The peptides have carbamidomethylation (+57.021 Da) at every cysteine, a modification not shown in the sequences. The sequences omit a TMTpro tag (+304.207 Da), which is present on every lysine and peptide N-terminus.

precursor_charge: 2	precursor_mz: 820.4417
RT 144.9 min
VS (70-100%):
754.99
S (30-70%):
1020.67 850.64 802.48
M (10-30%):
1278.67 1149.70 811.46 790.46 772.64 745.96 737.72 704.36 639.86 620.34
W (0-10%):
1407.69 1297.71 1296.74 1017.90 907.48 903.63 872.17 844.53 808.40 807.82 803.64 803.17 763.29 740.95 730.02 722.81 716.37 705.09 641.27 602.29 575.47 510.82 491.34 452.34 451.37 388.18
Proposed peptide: FADVLGLEEETL
Probability: 99%
Molecular formula: C68[13C]7H119N13[15N]2O25
Calculated monoisotopic mass: 1638.8677 Da
Bonds covered: 8 of 11
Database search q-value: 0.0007
From protein: Ubiquitin carboxyl-terminal hydrolase isozyme L1 (Uchl1, Q9R0P9)
Location: 28-39
Measured neutral mass: 1638.869 Da
Specificity: one end was not made by the enzyme
Order taken from the database: A2-V4, T11-L12
Peak assignments:
491.34,y4
620.34,y5
790.46,y7
903.63,y8
452.34,b1
737.72,b4
850.64,b5
907.48,b6
1020.67,b7
1149.70,b8
1278.67,b9
1407.69,b10
602.29,y5-18
811.46,p-18^2

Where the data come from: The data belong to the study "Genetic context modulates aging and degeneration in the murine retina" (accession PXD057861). The analysed material came from Mus musculus. Recorded for this sample: material: retina; mixed conditions: nine mouse strains at 4, 12 and 18 months, both sexes, plus pooled carrier channel. Proteins were subjected to digestion with trypsin. Instrument: Orbitrap Eclipse; fragmentation: CID. Fragment masses are of low resolution, good to about 0.5 m/z.